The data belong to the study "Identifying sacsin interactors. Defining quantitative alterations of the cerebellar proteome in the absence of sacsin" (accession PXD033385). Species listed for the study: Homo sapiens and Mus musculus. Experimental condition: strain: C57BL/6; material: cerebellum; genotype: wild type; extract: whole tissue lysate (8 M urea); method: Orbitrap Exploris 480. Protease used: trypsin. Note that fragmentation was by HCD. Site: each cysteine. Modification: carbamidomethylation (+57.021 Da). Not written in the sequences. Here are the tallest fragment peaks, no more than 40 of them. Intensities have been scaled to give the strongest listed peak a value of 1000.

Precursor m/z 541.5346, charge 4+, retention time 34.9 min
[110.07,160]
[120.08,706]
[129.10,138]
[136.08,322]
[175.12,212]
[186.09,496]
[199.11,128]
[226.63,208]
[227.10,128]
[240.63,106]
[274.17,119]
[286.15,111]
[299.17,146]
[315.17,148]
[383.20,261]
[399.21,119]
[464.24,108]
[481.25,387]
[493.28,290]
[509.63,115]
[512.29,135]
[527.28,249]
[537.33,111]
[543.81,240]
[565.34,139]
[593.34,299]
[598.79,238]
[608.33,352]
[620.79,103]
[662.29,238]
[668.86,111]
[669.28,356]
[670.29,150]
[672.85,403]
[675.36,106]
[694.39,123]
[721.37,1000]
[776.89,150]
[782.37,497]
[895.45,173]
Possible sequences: {"ERPPIEPEETPPRPSLYR": 0.99}
Theoretical neutral mass: 2162.1120 Da
Error: -1.3 ppm
Intensity explained: 47%
Cleavages seen: 10 of 17
Source protein: Acylglycerol kinase, mitochondrial (Agk, Q9ESW4)
Protein positions: 259-276
Peak annotations:
[110.07,160] unassigned
[120.08,706] unassigned
[129.10,138] unassigned
[136.08,322] immonium Y
[175.12,212] y1
[186.09,496] unassigned
[199.11,128] int. TP
[226.63,208] unassigned
[227.10,128] int. EP
[240.63,106] b4++
[274.17,119] unassigned
[286.15,111] b2
[299.17,146] unassigned
[315.17,148] unassigned
[383.20,261] b3
[399.21,119] unassigned
[464.24,108] unassigned
[481.25,387] y12+++
[493.28,290] y8++
[509.63,115] unassigned
[512.29,135] unassigned
[527.28,249] unassigned
[537.33,111] unassigned
[543.81,240] y9++
[565.34,139] a5
[593.34,299] b5
[598.79,238] unassigned
[608.33,352] y10++
[620.79,103] unassigned
[662.29,238] unassigned
[668.86,111] unassigned
[669.28,356] unassigned
[670.29,150] unassigned
[672.85,403] y11++
[675.36,106] unassigned
[694.39,123] unassigned
[721.37,1000] y12++
[776.89,150] y13-H2O++
[782.37,497] unassigned
[895.45,173] unassigned